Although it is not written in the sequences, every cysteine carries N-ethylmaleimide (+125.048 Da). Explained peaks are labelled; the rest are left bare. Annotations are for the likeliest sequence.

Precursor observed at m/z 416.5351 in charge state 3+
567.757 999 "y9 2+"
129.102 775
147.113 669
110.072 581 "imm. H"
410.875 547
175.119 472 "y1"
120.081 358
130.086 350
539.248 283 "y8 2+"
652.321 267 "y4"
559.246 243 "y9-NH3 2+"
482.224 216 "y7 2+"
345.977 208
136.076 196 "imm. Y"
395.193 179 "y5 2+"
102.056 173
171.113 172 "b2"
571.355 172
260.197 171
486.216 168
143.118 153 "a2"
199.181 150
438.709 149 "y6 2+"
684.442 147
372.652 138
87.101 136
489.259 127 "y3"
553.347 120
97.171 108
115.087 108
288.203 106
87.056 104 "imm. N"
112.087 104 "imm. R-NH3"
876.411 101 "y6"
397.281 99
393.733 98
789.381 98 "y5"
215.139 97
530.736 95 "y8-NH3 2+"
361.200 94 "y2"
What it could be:
* LGNSSHYQWR, very high, 99%
Modifications: none
Calculated monoisotopic mass: 1246.5843 Da
Cleavages seen: 9 of 9
Species: Drosophila melanogaster

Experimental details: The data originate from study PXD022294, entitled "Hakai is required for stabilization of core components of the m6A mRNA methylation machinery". Origin (species): Drosophila melanogaster. The sample: strain: S2R+; material: cells; genotype: control knockdown (lacZ dsRNA). Enzyme: trypsin. The instrument in this experiment was Q Exactive Plus; ions were fragmented by HCD.